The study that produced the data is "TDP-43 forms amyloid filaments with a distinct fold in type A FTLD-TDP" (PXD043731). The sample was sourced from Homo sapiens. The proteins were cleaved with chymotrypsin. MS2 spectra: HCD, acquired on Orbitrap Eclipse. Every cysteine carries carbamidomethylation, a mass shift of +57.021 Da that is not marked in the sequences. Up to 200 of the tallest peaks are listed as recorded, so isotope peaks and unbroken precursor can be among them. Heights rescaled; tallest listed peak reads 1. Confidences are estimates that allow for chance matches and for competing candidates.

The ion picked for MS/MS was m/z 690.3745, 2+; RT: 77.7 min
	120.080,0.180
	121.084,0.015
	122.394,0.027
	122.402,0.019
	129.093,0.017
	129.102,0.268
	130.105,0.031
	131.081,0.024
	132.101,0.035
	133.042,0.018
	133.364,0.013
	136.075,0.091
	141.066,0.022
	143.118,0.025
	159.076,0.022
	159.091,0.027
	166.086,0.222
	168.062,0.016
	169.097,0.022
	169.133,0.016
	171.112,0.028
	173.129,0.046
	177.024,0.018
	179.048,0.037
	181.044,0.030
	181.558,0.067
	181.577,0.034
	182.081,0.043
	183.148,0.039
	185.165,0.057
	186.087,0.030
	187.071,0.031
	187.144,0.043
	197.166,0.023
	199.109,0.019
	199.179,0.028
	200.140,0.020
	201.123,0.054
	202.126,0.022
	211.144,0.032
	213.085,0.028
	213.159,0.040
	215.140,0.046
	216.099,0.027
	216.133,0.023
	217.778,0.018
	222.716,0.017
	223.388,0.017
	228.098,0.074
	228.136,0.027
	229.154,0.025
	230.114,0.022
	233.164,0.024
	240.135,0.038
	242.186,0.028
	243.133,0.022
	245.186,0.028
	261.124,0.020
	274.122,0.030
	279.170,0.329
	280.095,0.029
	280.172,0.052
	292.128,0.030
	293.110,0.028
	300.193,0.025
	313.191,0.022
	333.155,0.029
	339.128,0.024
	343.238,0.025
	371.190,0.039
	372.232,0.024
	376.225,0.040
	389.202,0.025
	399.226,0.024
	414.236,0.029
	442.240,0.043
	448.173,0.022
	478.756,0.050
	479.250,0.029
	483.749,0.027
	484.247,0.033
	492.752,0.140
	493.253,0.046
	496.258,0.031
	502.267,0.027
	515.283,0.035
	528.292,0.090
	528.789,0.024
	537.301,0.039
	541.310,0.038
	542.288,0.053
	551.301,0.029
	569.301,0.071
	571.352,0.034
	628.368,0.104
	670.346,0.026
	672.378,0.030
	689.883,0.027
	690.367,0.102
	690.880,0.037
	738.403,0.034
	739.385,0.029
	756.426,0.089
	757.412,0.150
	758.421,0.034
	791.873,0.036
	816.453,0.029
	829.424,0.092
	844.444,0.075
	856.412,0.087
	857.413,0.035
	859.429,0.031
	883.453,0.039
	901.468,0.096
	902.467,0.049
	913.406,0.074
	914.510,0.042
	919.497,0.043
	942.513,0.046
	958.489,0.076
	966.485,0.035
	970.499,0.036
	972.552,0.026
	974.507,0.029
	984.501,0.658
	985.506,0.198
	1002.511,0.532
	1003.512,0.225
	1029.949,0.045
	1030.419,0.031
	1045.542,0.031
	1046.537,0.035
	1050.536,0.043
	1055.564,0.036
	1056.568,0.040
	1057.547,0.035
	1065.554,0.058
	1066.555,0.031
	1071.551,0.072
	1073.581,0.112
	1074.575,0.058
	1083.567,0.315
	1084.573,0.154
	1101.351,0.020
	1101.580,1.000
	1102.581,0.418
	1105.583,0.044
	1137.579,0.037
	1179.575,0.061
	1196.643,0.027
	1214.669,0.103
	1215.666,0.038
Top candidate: KVGETIESGTVIF
Certainty: high
Alternatives: none
Mods: none
Elemental formula: C62H102N14O21
Precursor mass error: +0.0 ppm
Share of listed intensity explained: 59%
Backbone bonds with an ion: 9 of 12
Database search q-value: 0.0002
Species: Homo sapiens
Order not fixed by the main ion series: K1-E4
Interpreted peaks: 1101.580 b11, 984.501 b10-H2O, 1002.511 b10, 1102.581 b11 isotope, 279.170 y2, 1083.567 b11-H2O, 1003.512 b10 isotope, 166.086 y1, 985.506 b10-H2O isotope, 120.080 imm. F, 1084.573 b11-H2O isotope, 757.412 b7, 492.752 b10-H2O++, 1073.581 a11, 628.368 b6, 1214.669 b12, 901.468 b9, 844.444 b8, 185.165 int VI-CO, 201.123 int TV, 542.288 b11-H2O++, 280.172 y2 isotope, 902.467 b9 isotope, 493.253 b10-H2O++ isotope, 173.129 int TV-CO, 215.140 int TI, 187.144 int TI-CO, 213.159 int VI, 883.453 b9-H2O, 1215.666 b12 isotope, 515.283 b5, 758.421 b7 isotope, 211.144 b2-NH3, 187.071 int GE, 816.453 a8, 551.301 b11++, 414.236 b4, 1196.643 b12-H2O, 131.081 int GT-CO, 159.076 int GT, 243.133 int IE, 141.066 int GT-H2O, 121.084 imm. F isotope